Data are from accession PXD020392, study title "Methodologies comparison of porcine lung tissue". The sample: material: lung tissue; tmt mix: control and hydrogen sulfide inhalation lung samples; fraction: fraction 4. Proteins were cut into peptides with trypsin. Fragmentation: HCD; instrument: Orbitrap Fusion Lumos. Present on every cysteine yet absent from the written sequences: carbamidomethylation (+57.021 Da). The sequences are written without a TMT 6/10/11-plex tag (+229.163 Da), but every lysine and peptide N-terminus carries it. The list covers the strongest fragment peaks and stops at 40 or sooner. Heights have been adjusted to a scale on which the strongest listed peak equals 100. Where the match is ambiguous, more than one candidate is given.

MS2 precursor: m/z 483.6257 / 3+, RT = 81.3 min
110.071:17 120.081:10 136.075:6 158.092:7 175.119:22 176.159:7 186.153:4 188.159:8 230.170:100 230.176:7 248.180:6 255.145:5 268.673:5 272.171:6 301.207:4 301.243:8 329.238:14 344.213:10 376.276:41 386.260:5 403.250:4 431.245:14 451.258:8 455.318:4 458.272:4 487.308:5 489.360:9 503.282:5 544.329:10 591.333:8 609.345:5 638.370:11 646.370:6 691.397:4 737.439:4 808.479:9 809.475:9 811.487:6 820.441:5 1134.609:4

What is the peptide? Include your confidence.
NSLFEKPR, confident

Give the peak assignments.
230.170: cleaved tag, 175.119: y(1), 431.245: b(2), 544.329: b(3), 344.213: b(1), 120.081: imm F, 158.092: y(1)-17, 272.171: y(2), 255.145: y(2)-17, 820.441: b(5), 691.397: b(4), 403.250: a(2)

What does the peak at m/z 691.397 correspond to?
That's b(4) at m/z 691.397, in other words the first 4 residues (NSLF), charge 1+.

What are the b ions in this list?
b1, b2, b3, b4 and b5.

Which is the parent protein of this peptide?
Myosin VC (MYO5C, A0A287ARB4), residues 533 to 540 (not unique: other genes encoding it, 7).

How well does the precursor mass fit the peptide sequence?
Theory gives m/z 483.6257; the error is then 0.0 ppm.